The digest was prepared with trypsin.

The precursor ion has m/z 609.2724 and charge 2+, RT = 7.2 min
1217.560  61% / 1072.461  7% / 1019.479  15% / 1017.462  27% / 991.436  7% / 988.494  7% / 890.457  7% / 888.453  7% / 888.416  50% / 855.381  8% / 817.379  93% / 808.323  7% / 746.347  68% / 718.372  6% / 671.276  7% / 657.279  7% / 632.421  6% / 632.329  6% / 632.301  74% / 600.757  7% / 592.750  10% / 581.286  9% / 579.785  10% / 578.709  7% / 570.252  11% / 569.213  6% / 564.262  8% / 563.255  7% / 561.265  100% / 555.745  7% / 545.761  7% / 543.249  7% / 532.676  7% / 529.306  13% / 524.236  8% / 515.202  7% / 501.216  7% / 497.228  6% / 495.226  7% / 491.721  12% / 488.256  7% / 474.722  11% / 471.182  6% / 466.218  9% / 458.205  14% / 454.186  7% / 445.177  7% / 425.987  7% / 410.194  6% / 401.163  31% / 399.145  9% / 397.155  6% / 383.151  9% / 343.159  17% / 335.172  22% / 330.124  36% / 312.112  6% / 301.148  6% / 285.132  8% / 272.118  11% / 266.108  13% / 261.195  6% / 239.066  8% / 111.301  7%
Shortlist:
1. AEEAANAPEGMK 0.99
Elemental formula: C49H80N14O20S | Calculated mass: 1216.5394 Da | Precursor mass error: -7.5 ppm | Matched intensity: 55% | Specificity: one end was not made by the enzyme | Stretches of unproven order: A1-E2, P8-E9, G10-K12
Explained peaks:
312.11	b3-H2O
330.12	b3
335.17	y3
383.15	b4-H2O
401.16	b4
454.19	b5-H2O
543.25	y5-H2O
561.27	y5
569.21	b6-NH3
600.76	precursor-NH3(2+)
632.30	y6
657.28	b7
746.35	y7
817.38	y8
888.42	y9
1017.46	y10